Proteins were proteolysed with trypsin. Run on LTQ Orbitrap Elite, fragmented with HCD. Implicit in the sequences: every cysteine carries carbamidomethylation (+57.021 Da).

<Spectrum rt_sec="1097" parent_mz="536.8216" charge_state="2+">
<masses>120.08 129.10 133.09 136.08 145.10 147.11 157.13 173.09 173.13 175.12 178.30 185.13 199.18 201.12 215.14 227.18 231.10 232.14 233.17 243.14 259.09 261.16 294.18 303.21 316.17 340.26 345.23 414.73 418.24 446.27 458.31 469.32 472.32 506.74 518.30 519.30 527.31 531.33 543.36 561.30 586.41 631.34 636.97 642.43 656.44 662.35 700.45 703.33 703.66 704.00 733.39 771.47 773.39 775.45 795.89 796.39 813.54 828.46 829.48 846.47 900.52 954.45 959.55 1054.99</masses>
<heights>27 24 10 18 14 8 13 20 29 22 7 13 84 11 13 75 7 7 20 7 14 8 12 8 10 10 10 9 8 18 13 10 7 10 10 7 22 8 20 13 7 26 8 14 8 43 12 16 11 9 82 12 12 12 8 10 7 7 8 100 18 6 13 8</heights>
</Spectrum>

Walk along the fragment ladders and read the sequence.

The precursor m/z of 536.8216 at charge 2+ translates to a neutral mass of 1071.629 Da.

y ions: C-terminus first, starting mass water plus a proton (19.018):
y1 175.12: +156.10 = R
y? 446.27: +271.15 = unidentified residues
y? 561.30: +115.03 = D
y? 662.35: +101.05 = T
y? 733.39: +71.04 = A
y? 846.47: +113.08 = L/I
y? 959.55: +113.08 = L/I
Delta mass, final y ion to intact peptide (MH+): 113.09 = L/I

b ladder, starting at 1.007 for a proton, read from the N-terminus:
b2 227.18: +226.17 = possibly L/I + L/I
b3 340.26: +113.08 = L/I

Sequence with mass gaps: LLLATD[271.15]R. L = Leu or Ile.

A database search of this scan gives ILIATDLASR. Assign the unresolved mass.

271.15 = LAS (calculated 271.153)
Peptide mass: 1071.629 Da (calculated).

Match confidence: 0.99
Annotated peaks: int(IA-CO) 157.13; y1 175.12; int(IA) 185.13; a2 199.18; b2 227.18; b3 340.26; y8-H2O(2+) 414.73; y4 446.27; y5 561.30; y6 662.35; y7 733.39; y8-H2O 828.46; y8 846.47; y9 959.55
Probable second peptide in the scan: TAEEVAALIR, 2+, precursor 536.80. Ions: b2 173.09; y4 472.32; y5 543.36; y6 642.43; y7 771.47; y8 900.52